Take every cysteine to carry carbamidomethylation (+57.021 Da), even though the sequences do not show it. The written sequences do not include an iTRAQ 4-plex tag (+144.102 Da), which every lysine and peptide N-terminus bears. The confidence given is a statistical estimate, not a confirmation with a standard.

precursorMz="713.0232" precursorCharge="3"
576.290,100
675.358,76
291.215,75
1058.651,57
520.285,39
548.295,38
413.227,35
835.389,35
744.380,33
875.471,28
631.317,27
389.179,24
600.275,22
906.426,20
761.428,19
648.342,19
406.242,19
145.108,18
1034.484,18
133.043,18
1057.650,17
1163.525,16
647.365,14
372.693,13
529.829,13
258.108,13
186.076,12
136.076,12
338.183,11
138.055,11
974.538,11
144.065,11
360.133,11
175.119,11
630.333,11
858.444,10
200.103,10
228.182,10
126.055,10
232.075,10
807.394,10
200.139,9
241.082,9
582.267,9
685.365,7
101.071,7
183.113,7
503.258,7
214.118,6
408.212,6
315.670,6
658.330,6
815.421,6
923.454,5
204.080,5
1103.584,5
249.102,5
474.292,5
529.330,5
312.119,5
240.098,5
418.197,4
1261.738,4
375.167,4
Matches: {"GPNYVCAQEVNLQNDK": "99%"}
Modified residues: only the fixed ones
Elemental formula: C85[13C]6H145N25[15N]2O30S
Mass error: -1.7 ppm
Intensity explained: 69%
Bonds covered: 13 of 15
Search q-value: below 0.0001
From protein: A disintegrin and metallopeptidase domain 3 (Adam3, F8VQ03)
Protein positions: 517-532
Protein's organism: Mus musculus
Precursor neutral mass: 2136.048 Da
Fragment matches:
m/z 576.290: b4
m/z 675.358: b5
m/z 291.215: y1
m/z 520.285: y3
m/z 548.295: a4
m/z 413.227: b3
m/z 835.389: b6
m/z 875.471: y6
m/z 631.317: y4-NH3
m/z 906.426: b7
m/z 761.428: y5
m/z 648.342: y4
m/z 406.242: y2
m/z 145.108: whole tag
m/z 1034.484: b8
m/z 133.043: immonium C(cam)
m/z 1163.525: b9
m/z 647.365: a5
m/z 258.108: int QE
m/z 136.076: immonium Y
m/z 974.538: y7
m/z 360.133: int CAQ
m/z 630.333: y4-H2O
m/z 858.444: y6-NH3
m/z 200.103: int AQ
m/z 232.075: int CA
m/z 807.394: a6
m/z 101.071: immonium Q
m/z 503.258: y3-NH3
m/z 214.118: int VN
m/z 315.670: y4-H2O++
m/z 658.330: b5-NH3
m/z 204.080: int CA-CO
m/z 1103.584: y8
m/z 240.098: int QE-H2O
m/z 375.167: int PNY

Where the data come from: Taxon: Mus musculus. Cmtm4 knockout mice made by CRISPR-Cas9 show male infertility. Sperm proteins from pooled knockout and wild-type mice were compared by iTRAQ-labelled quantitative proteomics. Conditions of this sample: material: sperm; itraq mix: Cmtm4 knockout and wild type. The peptides result from digestion with trypsin. Data were collected on Q Exactive.